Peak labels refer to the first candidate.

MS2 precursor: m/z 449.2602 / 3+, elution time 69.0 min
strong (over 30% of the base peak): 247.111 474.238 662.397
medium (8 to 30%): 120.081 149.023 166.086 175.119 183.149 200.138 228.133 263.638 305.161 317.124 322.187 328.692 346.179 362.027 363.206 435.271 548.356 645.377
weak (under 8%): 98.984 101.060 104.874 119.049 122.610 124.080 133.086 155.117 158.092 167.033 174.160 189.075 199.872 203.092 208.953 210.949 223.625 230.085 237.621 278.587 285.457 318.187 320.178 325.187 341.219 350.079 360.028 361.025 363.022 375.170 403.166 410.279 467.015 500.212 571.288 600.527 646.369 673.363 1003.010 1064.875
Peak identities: 120.081 [Imm-F] | 158.092 [y1-NH3] | 175.119 [y1] | 200.138 [VQ-CO internal] | 228.133 [VQ internal] | 247.111 [b2] | 305.161 [y2-NH3] | 318.187 [a3] | 322.187 [y2] | 325.187 [VQP internal] | 341.219 [INL internal] | 346.179 [b3] | 375.170 [M[Oxidation]VQ internal] | 435.271 [y3] | 474.238 [b4] | 548.356 [y4] | 571.288 [b5] | 645.377 [y5-NH3] | 662.397 [y5]
Assignment: VM[Oxidation]VQPINLIFR, very high
Modifications: oxidation on M2; Theoretical neutral mass: 1344.7588 Da; Share of listed intensity explained: 63%; Order not shown by the fragments: V1-M2

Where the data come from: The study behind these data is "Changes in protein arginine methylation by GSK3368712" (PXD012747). Biological source: Homo sapiens. enzyme=trypsin. Ions fragmented via HCD.